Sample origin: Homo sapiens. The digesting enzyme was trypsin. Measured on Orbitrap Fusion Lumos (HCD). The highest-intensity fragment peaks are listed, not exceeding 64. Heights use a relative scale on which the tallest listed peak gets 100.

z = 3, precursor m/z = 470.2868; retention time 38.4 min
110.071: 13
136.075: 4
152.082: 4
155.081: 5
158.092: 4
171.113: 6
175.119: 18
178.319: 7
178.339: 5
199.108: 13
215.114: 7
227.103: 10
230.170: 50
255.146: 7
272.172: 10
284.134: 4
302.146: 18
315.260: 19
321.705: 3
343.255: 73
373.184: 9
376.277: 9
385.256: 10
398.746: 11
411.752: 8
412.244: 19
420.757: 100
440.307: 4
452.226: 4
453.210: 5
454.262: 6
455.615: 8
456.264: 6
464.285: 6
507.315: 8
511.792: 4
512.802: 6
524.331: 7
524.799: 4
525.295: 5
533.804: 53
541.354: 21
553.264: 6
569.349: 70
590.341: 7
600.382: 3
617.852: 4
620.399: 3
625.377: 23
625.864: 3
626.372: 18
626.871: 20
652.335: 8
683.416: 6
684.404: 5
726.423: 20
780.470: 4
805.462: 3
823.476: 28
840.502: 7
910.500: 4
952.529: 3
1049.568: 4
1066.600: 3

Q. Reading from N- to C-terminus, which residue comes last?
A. Arginine, i.e. R.

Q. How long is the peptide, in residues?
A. The peptide has 10 residues.

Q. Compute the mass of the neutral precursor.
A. Applying (m/z − 1.00728) × 3 yields 1407.839 Da.

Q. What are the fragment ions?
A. y1 at 175.119, y2 at 272.172, y3 at 385.256, y4 at 541.354, y5^2+ at 321.705, y7 at 840.502, y7^2+ at 420.757, y9 at 1066.600, y9^2+ at 533.804, b1 at 343.255, b2 at 440.307, b3 at 569.349, b7^2+ at 512.802, y1-NH3 at 158.092, y2-NH3 at 255.146, y4-NH3 at 524.331, y5-NH3 at 625.377, y6-NH3 at 726.423, y7-NH3 at 823.476, y7-H2O^2+ at 411.752, y7-NH3^2+ at 412.244, y8-NH3 at 952.529, y9-NH3 at 1049.568, y9-H2O^2+ at 524.799, y9-NH3^2+ at 525.295, a1 at 315.260, parent-H2O^3+ at 464.285, int. PT-CO at 171.113, int. PT at 199.108, int. PE at 227.103, cleaved tag at 230.170

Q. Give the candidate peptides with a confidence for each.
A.
  (tmt)-LPEPTTRLPR, probability 99%

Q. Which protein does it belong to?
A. Ribosome biogenesis regulatory protein homolog (RRS1, Q15050), residues 92 to 101.